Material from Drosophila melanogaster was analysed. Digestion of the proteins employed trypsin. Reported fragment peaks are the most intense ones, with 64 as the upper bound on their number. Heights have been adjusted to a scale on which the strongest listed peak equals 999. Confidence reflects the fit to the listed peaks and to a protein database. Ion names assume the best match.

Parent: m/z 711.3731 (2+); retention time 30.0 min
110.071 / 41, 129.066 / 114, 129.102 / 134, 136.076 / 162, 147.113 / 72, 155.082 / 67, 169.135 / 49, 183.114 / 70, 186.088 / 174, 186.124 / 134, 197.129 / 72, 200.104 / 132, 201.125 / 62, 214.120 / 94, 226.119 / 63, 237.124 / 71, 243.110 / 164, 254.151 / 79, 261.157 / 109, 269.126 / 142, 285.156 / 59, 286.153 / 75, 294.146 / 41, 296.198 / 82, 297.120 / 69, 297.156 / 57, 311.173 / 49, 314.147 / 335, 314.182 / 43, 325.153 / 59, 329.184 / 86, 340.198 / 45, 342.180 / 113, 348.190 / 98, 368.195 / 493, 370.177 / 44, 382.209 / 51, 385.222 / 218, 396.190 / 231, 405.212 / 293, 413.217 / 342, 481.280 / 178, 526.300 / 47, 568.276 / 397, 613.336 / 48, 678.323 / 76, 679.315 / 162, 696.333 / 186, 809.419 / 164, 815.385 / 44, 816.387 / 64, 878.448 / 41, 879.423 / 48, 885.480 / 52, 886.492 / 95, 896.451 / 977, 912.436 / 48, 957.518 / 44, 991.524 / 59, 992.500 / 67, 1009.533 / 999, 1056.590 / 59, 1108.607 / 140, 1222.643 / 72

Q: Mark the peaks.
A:
147.113: y1 +K
261.157: y2 +N
348.190: y3 +S
405.212: y4 +G
568.276: y5 +Y
696.333: y6 +Q
809.419: y7 +L
896.451: y8 +S
1009.533: y9 +I
1108.607: y10 +V
1222.643: y11 +N
129.066: b2 +AG
200.104: b3 +A
314.147: b4 +N
413.217: b5 +V
526.300: b6 +I
613.336: b7 +S
129.102: y1-H2O
678.323: y6-H2O
679.315: y6-NH3
878.448: y8-H2O
879.423: y8-NH3
991.524: y9-H2O
992.500: y9-NH3
297.120: b4-NH3
396.190: b5-NH3
286.153: a4
385.222: a5
183.114: int. IS-H2O
186.088: int. AN
186.124: int. NV-CO
201.125: int. IS
214.120: int. NV
243.110: int. GAN
285.156: int. ANV
311.173: int. SLQ-H2O
329.184: int. SLQ
342.180: int. GANV
136.076: Y immonium

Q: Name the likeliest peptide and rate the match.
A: AGANVISLQYGSNK
Probability correct: 99%